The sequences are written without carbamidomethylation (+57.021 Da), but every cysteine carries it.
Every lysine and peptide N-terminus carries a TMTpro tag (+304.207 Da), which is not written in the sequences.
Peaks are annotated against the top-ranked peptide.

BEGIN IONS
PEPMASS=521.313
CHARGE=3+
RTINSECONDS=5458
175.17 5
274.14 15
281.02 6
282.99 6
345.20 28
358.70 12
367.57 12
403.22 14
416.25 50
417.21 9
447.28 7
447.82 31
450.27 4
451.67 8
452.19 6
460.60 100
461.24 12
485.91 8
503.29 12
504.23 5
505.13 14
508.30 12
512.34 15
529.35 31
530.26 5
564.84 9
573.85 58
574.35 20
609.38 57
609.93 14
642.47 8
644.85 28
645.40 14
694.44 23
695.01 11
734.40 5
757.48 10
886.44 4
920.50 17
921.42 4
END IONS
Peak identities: 175.17 -> y1+ +R, 274.14 -> y2+ +V, 345.20 -> y3+ +A, 416.25 -> y4+ +A, 529.35 -> y5+ +L, 642.47 -> y6+ +L, 757.48 -> y7+ +D, 450.27 -> y9++ +AA, 734.40 -> b5+, 403.22 -> b6++ +A, 920.50 -> b7+ +D, 460.60 -> b7++, 573.85 -> b9++ +LL, 609.38 -> b10++ +A, 644.85 -> b11++ +A, 694.44 -> b12++ +V, 512.34 -> y5-NH3+, 451.67 -> b7-H2O++, 508.30 -> b8-H2O++, 417.21 -> y4+ isotope, 530.26 -> y5+ isotope, 921.42 -> b7+ isotope
Suggested sequence: LSGTAADLLAAVR
Posterior probability: 99%
Mods: only the fixed ones
Calculated monoisotopic mass: 1560.9160 Da
Bond coverage: 9 of 12
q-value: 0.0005
Residues the ladder does not order: L1-T4

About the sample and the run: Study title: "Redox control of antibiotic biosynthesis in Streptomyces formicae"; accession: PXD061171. The sample was sourced from Streptomyces formicae. Conditions of this sample: material: whole-cell biomass; medium: SFM agar; time: 5 days growth. Proteolytic enzyme: trypsin. The fragmentation method was CID, and the measurements were made on Orbitrap Eclipse. The fragment scans are low resolution (about ±0.5 m/z).